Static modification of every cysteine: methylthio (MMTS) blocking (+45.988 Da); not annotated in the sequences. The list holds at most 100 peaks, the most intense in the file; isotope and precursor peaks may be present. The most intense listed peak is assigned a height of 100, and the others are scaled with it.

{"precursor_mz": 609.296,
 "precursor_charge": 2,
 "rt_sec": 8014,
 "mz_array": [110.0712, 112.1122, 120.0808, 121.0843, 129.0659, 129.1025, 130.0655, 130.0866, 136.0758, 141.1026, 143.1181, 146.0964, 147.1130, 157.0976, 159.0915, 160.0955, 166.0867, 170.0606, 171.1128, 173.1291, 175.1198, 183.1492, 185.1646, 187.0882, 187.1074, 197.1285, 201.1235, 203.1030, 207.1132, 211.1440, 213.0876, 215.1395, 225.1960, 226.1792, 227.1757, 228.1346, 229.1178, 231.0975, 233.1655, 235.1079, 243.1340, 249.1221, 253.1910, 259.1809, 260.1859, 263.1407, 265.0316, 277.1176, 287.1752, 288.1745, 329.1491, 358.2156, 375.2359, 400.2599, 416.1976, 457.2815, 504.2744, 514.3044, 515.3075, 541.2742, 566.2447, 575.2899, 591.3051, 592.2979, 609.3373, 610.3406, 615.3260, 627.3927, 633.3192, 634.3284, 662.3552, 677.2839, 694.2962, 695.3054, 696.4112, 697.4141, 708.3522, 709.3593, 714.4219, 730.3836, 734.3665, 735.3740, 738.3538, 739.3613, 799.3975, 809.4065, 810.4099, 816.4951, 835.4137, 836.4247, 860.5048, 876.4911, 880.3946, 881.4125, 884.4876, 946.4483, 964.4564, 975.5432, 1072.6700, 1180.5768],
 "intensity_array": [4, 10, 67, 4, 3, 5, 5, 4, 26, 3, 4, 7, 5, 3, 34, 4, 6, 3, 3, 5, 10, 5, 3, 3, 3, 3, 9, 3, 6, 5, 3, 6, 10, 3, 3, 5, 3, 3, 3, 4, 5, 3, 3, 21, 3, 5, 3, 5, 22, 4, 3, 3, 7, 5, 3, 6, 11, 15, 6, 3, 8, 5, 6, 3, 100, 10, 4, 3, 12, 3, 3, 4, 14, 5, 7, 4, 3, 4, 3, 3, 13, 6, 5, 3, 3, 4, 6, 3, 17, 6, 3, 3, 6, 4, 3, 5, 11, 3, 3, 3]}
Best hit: [-17.0265]-QLLWQELCR
Estimated confidence: very likely
Calculated monoisotopic mass: 1216.5733 Da
Share of listed intensity explained: 13%
Bond coverage: 4 of 8
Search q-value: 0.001
Residues whose order the peaks leave open: Q1-L3, E6-C8
Fragment matches: 159.0915 [W immonium], 694.2962 [y5], 175.1198 [y1], 566.2447 [y4], 207.1132 [b2-H2O], 880.3946 [y6], 695.3054 [y5 isotope], 677.2839 [y5-NH3], 160.0955 [W immonium isotope], 197.1285 [a2]

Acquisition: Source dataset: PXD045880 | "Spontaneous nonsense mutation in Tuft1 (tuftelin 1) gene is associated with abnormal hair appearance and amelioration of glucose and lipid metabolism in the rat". The sample is from Rattus norvegicus. Conditions of this sample: strain: BXH6 recombinant inbred; material: liver; genotype: Tuft1 nonsense mutant. Peptides were produced with trypsin as the protease. Instrument: Orbitrap Exploris 480; fragmentation: HCD.